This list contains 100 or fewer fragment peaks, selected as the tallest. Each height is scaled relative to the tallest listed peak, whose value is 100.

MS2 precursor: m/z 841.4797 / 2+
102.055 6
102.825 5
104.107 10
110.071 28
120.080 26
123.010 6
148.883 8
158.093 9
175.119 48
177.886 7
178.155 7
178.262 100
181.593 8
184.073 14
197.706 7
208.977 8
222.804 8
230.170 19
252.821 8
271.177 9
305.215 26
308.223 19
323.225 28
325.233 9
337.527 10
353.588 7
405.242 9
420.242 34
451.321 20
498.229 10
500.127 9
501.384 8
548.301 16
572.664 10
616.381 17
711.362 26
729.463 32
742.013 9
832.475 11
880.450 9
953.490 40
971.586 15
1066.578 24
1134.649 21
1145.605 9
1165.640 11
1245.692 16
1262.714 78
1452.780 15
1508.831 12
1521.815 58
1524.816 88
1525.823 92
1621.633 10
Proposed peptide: (+304.21)-DQYLELVSAALR (prob. 99%)
Modified residues: a TMTpro tag on the N-terminus; Elemental formula: C69[13C]7H125N17[15N]2O23; Precursor mass error: +4.6 ppm; Intensity explained: 38%; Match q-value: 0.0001; Protein: Nitric oxide-associated protein 1 (Noa1, Q9JJG9); Order taken from the database: L4-E5, S8-L11
What each peak is:
m/z 102.055: imm E
m/z 158.093: y1-NH3
m/z 175.119: y1
m/z 271.177: y2-NH3
m/z 305.215: cleaved tag
m/z 420.242: b1
m/z 548.301: b2
m/z 616.381: y6
m/z 711.362: b3
m/z 729.463: y7
m/z 832.475: prec-H2O++
m/z 953.490: b5
m/z 971.586: y9
m/z 1066.578: b6
m/z 1134.649: y10
m/z 1165.640: b7
m/z 1245.692: y11-NH3
m/z 1262.714: y11

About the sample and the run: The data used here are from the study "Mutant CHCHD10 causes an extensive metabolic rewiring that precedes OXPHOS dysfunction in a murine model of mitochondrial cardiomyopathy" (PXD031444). The sample was sourced from Mus musculus. Experimental condition: material: heart. Enzyme used for proteolysis: trypsin. Instrument: Orbitrap Fusion Lumos, HCD.